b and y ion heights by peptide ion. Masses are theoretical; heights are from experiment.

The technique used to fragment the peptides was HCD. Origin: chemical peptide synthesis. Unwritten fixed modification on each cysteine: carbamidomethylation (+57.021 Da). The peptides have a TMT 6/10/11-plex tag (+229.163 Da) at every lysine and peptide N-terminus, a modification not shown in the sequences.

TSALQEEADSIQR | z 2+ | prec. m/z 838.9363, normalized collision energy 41
[175.119,39%] y1+,
[303.178,8%] y2+,
[331.218,21%] b1+,
[416.262,5%] y3+,
[418.250,26%] b2+,
[489.287,45%] b3+,
[503.294,100%] y4+,
[602.371,36%] b4+,
[618.321,5%] y5+,
[689.358,16%] y6+,
[730.430,27%] b5+,
[818.400,11%] y7+,
[859.472,18%] b6+,
[947.443,8%] y8+,
[988.515,14%] b7+,
[1059.552,5%] b8+,
[1075.501,7%] y9+,
[1174.579,16%] b9+,
[1188.585,8%] y10+,
[1259.623,6%] y11+,
[1261.611,6%] b10+,
[1346.655,11%] y12+,
[1502.754,4%] b12+

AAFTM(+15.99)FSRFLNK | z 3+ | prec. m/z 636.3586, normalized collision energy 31
[301.207,67%] b1+,
[372.244,33%] b2+,
[376.276,100%] y1+,
[490.319,100%] y2+,
[519.313,33%] b3+,
[579.302,33%] b8++,
[603.403,67%] y3+,
[620.361,33%] b4+,
[750.471,67%] y4+,
[767.396,33%] b5+

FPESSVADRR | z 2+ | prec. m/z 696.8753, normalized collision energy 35
[175.119,100%] y1+,
[331.220,38%] y2+,
[377.239,59%] b1+,
[446.247,1%] y3+,
[508.760,7%] y9++,
[603.334,9%] b3+,
[609.819,19%] b9++,
[690.366,3%] b4+,
[777.398,7%] b5+,
[790.417,1%] y7+,
[876.466,4%] b6+,
[947.504,3%] b7+,
[1016.512,5%] y9+,
[1062.531,19%] b8+,
[1218.632,10%] b9+

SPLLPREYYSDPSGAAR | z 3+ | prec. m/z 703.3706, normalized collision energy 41
[175.119,20%] y1+,
[246.156,1%] y2+,
[317.202,20%] b1+,
[374.215,2%] y4+,
[447.292,6%] b6++,
[461.247,2%] y5+,
[511.813,1%] b7++,
[527.339,19%] b3+,
[558.299,100%] y6+,
[593.345,2%] b8++,
[640.423,21%] b4+,
[673.326,1%] y7+,
[674.877,2%] b9++,
[718.393,3%] b10++,
[734.844,1%] y13++,
[760.358,3%] y8+,
[775.906,31%] b11++,
[896.455,5%] y16++,
[923.422,2%] y9+,
[1086.485,2%] y10+

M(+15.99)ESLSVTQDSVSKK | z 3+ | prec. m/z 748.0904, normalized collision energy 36
[367.270,4%] y2++,
[376.276,20%] y1+,
[377.206,5%] b1+,
[410.786,13%] y3++,
[460.321,6%] y4++,
[503.837,100%] y5++,
[506.248,5%] b2+,
[561.350,8%] y6++,
[593.280,5%] b3+,
[625.379,10%] y7++,
[675.903,16%] y8++,
[706.364,6%] b4+,
[725.438,7%] y9++,
[733.534,6%] y2+,
[768.953,14%] y10++,
[793.396,9%] b5+,
[820.566,23%] y3+,
[825.496,10%] y11++,
[869.012,13%] y12++,
[892.465,7%] b6+,
[919.634,6%] y4+,
[933.533,15%] y13++,
[993.512,4%] b7+,
[1006.666,11%] y5+,
[1121.693,13%] y6+,
[1236.598,6%] b9+,
[1249.752,6%] y7+,
[1350.799,11%] y8+,
[1536.900,4%] y10+,
[1866.058,4%] y13+,
[1866.988,3%] b13+

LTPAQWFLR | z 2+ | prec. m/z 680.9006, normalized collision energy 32
[175.119,83%] y1+,
[343.254,100%] b1+,
[444.302,83%] b2+,
[740.450,83%] b5+,
[917.499,100%] y7+,
[926.530,33%] b6+,
[1018.547,83%] y8+,
[1073.598,33%] b7+,
[1186.682,17%] b8+

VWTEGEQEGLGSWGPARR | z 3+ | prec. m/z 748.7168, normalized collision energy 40
[166.114,2%] y2++,
[175.119,100%] y1+,
[250.159,7%] y4++,
[278.669,8%] y5++,
[329.239,76%] b1+,
[331.220,6%] y2+,
[371.709,9%] y6++,
[415.225,5%] y7++,
[443.736,9%] y8++,
[499.310,5%] y4+,
[500.278,6%] y9++,
[515.318,39%] b2+,
[528.789,33%] y10++,
[556.331,18%] y5+,
[616.366,57%] b3+,
[657.339,10%] y12++,
[742.411,11%] y6+,
[745.408,58%] b4+,
[750.371,23%] y14++,
[802.430,56%] b5+,
[814.892,4%] y15++,
[829.443,7%] y7+,
[865.416,10%] y16++,
[886.464,14%] y8+,
[931.472,67%] b6+,
[958.456,17%] y17++,
[999.548,5%] y9+,
[1035.516,13%] b17++,
[1056.570,8%] y10+,
[1059.531,20%] b7+,
[1185.612,4%] y11+,
[1188.573,12%] b8+,
[1245.595,21%] b9+

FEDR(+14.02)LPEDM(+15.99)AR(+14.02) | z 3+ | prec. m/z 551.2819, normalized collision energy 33
[189.135,21%] y1+,
[260.172,7%] y2+,
[374.668,25%] y6++,
[377.239,5%] b1+,
[396.216,31%] b4++,
[407.207,22%] y3+,
[431.210,3%] y7++,
[452.758,14%] b5++,
[506.281,54%] b2+,
[516.269,36%] y8++,
[522.234,6%] y4+,
[565.806,16%] b7++,
[573.782,31%] y9++,
[621.308,34%] b3+,
[623.319,100%] b8++,
[651.277,3%] y5+,
[696.837,11%] b9++,
[732.356,11%] b10++,
[748.329,33%] y6+,
[861.413,4%] y7+

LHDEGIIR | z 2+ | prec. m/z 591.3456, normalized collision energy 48
[175.119,100%] y1+,
[288.203,12%] y2+,
[343.254,52%] b1+,
[362.695,14%] b4++,
[391.206,25%] b5++,
[401.287,3%] y3+,
[420.222,1%] y7++,
[458.309,37%] y4+,
[480.313,22%] b2+,
[587.351,48%] y5+,
[595.340,37%] b3+,
[702.378,9%] y6+,
[724.383,15%] b4+,
[781.404,24%] b5+,
[839.437,5%] y7+,
[894.488,2%] b6+

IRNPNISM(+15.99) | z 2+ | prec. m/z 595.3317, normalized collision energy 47
[166.053,26%] y1+,
[253.085,18%] y2+,
[343.254,21%] b1+,
[355.729,17%] b4++,
[412.751,100%] b5++,
[469.293,8%] b6++,
[499.355,8%] b2+,
[512.809,7%] b7++,
[613.398,11%] b3+,
[710.451,7%] b4+,
[824.494,38%] b5+

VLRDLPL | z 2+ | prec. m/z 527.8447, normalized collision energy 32
[229.155,67%] y2+,
[329.239,9%] b1+,
[342.239,4%] y3+,
[357.229,100%] b4++,
[413.771,39%] b5++,
[442.323,15%] b2+,
[462.297,17%] b6++,
[613.367,2%] y5+,
[713.451,8%] b4+,
[726.451,8%] y6+,
[826.535,9%] b5+

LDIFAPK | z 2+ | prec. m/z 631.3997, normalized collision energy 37
[343.254,20%] b1+,
[376.276,14%] y1+,
[458.281,86%] b2+,
[473.328,100%] y2+,
[544.366,30%] y3+,
[571.365,30%] b3+,
[691.434,31%] y4+,
[718.434,40%] b4+,
[789.471,47%] b5+,
[804.518,26%] y5+,
[919.545,18%] y6+

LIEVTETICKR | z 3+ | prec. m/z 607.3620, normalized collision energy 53
[175.119,47%] y1+,
[266.692,2%] y2++,
[343.254,100%] b1+,
[453.773,2%] y5++,
[456.338,55%] b2+,
[518.295,5%] y6++,
[532.377,3%] y2+,
[585.381,81%] b3+,
[684.449,18%] b4+,
[692.407,2%] y3+,
[785.497,6%] b5+,
[805.492,1%] y4+,
[914.540,3%] b6+,
[1035.582,2%] y6+,
[1136.630,2%] y7+

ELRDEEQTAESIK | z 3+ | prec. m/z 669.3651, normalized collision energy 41
[314.703,9%] b3++,
[359.213,23%] b1+,
[372.216,35%] b4++,
[376.276,100%] y1+,
[436.737,24%] b5++,
[472.297,13%] b2+,
[489.360,35%] y2+,
[501.259,38%] b6++,
[565.288,34%] b7++,
[576.392,75%] y3+,
[615.812,32%] b8++,
[651.330,36%] b9++,
[705.434,46%] y4+,
[715.852,48%] b10++,
[743.425,10%] b4+,
[759.368,36%] b11++,
[776.472,35%] y5+,
[815.910,3%] b12++,
[824.441,25%] y12++,
[872.468,7%] b5+,
[877.519,24%] y6+,
[1001.510,14%] b6+,
[1005.578,9%] y7+,
[1129.569,6%] b7+,
[1134.620,3%] y8+,
[1301.653,4%] b9+,
[1430.696,11%] b10+,
[1517.728,5%] b11+